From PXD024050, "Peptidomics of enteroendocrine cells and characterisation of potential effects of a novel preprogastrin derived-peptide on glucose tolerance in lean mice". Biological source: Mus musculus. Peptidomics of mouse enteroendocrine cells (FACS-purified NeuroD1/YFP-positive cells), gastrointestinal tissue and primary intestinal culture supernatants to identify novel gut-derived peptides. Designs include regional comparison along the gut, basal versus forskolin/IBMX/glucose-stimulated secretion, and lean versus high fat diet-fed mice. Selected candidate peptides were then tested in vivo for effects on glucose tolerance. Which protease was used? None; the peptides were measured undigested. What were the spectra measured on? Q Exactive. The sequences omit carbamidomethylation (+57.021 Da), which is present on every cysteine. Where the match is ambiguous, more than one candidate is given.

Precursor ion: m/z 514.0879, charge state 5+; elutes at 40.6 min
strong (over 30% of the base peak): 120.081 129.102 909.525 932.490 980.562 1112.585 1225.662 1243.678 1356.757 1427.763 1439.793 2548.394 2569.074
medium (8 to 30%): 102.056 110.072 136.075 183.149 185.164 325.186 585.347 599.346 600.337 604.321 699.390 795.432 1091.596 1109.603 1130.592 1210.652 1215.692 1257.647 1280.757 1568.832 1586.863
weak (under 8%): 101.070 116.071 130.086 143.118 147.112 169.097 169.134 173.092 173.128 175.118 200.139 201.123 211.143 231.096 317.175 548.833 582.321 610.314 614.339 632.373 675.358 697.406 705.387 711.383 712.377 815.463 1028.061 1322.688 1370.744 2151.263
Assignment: LRVAPEEHPTLLTEAPLNPKANR - 99%
Theoretical neutral mass: 2565.4027 Da | Mass error: +0.2 ppm | Backbone bonds with an ion: 11 of 22 | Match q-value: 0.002 | Observed mass: 2565.403 Da | Stretches of unproven order: L1-E7, P9-T10, P16-L17, P19-N22
Labelled peaks: y8 at 909.525; b11 at 1243.678; b11-H2O at 1225.662; b10-H2O at 1112.585; y9 at 980.562; b13-H2O at 1439.793; b8 at 932.490; b12 at 1356.757; y5 at 585.347; y6 at 699.390; y11 at 1210.652; b10 at 1130.592; y10 at 1109.603; imm H at 110.072; y10-H2O at 1091.596; b7 at 795.432; imm E at 102.056; internal-PL-CO at 183.149; b14-H2O at 1568.832; b14 at 1586.863; b6-NH3^2 at 325.186; internal-TE at 231.096; y1 at 175.118; internal-PL at 211.143; internal-AP at 169.097; internal-KA at 200.139